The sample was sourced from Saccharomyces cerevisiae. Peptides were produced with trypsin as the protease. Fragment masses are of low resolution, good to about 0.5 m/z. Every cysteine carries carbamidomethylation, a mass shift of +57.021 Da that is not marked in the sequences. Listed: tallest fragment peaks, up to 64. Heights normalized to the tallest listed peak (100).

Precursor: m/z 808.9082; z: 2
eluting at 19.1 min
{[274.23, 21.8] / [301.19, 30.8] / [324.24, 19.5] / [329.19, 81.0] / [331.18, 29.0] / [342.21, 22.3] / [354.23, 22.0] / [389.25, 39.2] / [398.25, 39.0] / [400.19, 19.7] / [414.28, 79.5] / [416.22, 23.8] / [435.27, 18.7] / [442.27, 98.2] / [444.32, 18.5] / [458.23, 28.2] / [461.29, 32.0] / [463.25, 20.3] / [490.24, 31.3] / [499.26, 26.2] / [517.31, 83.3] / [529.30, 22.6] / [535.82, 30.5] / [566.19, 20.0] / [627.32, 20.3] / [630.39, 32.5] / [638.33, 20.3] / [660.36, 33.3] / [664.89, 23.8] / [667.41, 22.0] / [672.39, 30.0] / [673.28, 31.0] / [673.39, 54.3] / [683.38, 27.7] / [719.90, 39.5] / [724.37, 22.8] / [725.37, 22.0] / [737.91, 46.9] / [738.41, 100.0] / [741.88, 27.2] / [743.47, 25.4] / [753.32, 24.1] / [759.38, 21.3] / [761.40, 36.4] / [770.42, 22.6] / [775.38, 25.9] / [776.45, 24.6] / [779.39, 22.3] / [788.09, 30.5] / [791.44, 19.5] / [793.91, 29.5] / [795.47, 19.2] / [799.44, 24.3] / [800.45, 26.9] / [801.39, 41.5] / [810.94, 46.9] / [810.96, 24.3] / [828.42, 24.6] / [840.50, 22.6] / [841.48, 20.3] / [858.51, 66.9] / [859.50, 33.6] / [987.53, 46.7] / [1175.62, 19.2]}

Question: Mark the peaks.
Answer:
274.23 y(2)
389.25 y(3)
517.31 y(4)
743.47 y(6)
858.51 y(7)
987.53 y(8)
1175.62 y(10)
673.39 y(12)^2
737.91 y(13)^2
329.19 b(4)
442.27 b(5)
529.30 b(6)
759.38 b(8)
499.26 y(4)-H2O
840.50 y(7)-H2O
301.19 a(4)
414.28 a(5)
630.39 y(5) or b(7)
859.50 y(7) isotope

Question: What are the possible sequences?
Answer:
1. AAEGLSTEDLLQDVR (confidence 0.99)

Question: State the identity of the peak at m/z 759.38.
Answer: m/z 759.38 is identified as b(8), representing the first 8 residues (AAEGLSTE), charge 1+.

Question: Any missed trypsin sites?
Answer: No missed sites.

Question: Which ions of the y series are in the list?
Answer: y2, y3, y4, y6, y7, y8, y10, y12 and y13.

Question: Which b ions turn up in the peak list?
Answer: b4, b5, b6 and b8.